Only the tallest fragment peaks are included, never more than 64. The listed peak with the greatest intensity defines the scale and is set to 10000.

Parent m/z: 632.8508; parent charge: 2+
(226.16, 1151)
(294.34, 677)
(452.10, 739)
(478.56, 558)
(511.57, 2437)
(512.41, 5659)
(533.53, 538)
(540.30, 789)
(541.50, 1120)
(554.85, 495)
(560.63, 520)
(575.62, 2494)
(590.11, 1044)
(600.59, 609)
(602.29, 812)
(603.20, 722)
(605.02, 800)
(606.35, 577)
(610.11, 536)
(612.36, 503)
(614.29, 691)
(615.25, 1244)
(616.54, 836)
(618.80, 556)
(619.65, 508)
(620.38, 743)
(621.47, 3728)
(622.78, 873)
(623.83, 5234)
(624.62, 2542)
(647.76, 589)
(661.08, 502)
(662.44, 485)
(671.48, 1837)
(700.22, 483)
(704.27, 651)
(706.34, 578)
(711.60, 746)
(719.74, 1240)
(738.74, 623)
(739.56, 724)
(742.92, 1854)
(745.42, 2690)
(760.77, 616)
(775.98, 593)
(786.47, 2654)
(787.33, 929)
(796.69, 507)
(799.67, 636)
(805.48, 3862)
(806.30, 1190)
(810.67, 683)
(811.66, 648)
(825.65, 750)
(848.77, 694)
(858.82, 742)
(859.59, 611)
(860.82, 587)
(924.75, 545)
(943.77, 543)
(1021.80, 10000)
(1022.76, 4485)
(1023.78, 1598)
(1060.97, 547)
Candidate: DKPGEALFLFK (highly likely)
Modified residues: none
Molecular formula: C61H93N13O16
Backbone bonds with an ion: 3 of 10
Peaks accounted for:
(226.16, 1151) <b2-H2O>
(294.34, 677) <y2>
(452.10, 739) <n/a>
(478.56, 558) <n/a>
(511.57, 2437) <y9 2+>
(512.41, 5659) <n/a>
(533.53, 538) <n/a>
(540.30, 789) <n/a>
(541.50, 1120) <n/a>
(554.85, 495) <n/a>
(560.63, 520) <n/a>
(575.62, 2494) <y10 2+>
(590.11, 1044) <n/a>
(600.59, 609) <n/a>
(602.29, 812) <n/a>
(603.20, 722) <n/a>
(605.02, 800) <n/a>
(606.35, 577) <n/a>
(610.11, 536) <n/a>
(612.36, 503) <n/a>
(614.29, 691) <n/a>
(615.25, 1244) <n/a>
(616.54, 836) <n/a>
(618.80, 556) <n/a>
(619.65, 508) <n/a>
(620.38, 743) <n/a>
(621.47, 3728) <n/a>
(622.78, 873) <n/a>
(623.83, 5234) <parent-H2O 2+>
(624.62, 2542) <n/a>
(647.76, 589) <n/a>
(661.08, 502) <n/a>
(662.44, 485) <n/a>
(671.48, 1837) <n/a>
(700.22, 483) <n/a>
(704.27, 651) <n/a>
(706.34, 578) <n/a>
(711.60, 746) <n/a>
(719.74, 1240) <n/a>
(738.74, 623) <n/a>
(739.56, 724) <n/a>
(742.92, 1854) <n/a>
(745.42, 2690) <n/a>
(760.77, 616) <n/a>
(775.98, 593) <n/a>
(786.47, 2654) <n/a>
(787.33, 929) <n/a>
(796.69, 507) <n/a>
(799.67, 636) <n/a>
(805.48, 3862) <n/a>
(806.30, 1190) <n/a>
(810.67, 683) <n/a>
(811.66, 648) <n/a>
(825.65, 750) <n/a>
(848.77, 694) <n/a>
(858.82, 742) <n/a>
(859.59, 611) <n/a>
(860.82, 587) <n/a>
(924.75, 545) <n/a>
(943.77, 543) <n/a>
(1021.80, 10000) <y9>
(1022.76, 4485) <y9 isotope>
(1023.78, 1598) <n/a>
(1060.97, 547) <n/a>

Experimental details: The material is from Selaginella moellendorffii. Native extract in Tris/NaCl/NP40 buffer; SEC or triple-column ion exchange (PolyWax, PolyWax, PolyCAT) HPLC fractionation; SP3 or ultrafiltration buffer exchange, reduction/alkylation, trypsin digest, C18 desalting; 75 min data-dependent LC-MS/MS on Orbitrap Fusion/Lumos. Experimental condition: run type: fraction series; material: green tissue; extract: native protein extract, size exclusion chromatography; fraction: SEC fraction 23. Proteolysis was carried out with trypsin. Spectra from Orbitrap Fusion Lumos. The fragment scans are low resolution (about ±0.5 m/z).